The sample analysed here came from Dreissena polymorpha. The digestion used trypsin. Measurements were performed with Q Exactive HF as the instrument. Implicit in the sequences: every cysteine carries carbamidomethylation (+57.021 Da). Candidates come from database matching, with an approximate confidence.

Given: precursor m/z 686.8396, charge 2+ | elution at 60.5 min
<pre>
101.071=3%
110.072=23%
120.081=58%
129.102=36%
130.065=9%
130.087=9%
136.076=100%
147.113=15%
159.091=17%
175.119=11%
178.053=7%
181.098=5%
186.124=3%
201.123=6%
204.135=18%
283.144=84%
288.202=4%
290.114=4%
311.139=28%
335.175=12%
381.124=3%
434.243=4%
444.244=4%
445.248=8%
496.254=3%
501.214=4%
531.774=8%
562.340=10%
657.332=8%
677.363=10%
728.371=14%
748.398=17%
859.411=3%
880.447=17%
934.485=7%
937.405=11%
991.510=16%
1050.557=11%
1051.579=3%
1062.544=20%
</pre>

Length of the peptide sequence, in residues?
The peptide has 12 residues.

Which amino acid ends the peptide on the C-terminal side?
It is lysine (K).

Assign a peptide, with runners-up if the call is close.
1. YFAGWADKVMGK 99%

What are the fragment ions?
120.081: imm F
129.102: y1-H2O
130.087: y1-NH3
136.076: imm Y
147.113: y1
159.091: imm W
186.124: y2-H2O
204.135: y2
283.144: a2
311.139: b2
335.175: y3
434.243: y4
496.254: y9²⁺
531.774: y10²⁺
562.340: y5
677.363: y6
748.398: y7
934.485: y8
991.510: y9
1062.544: y10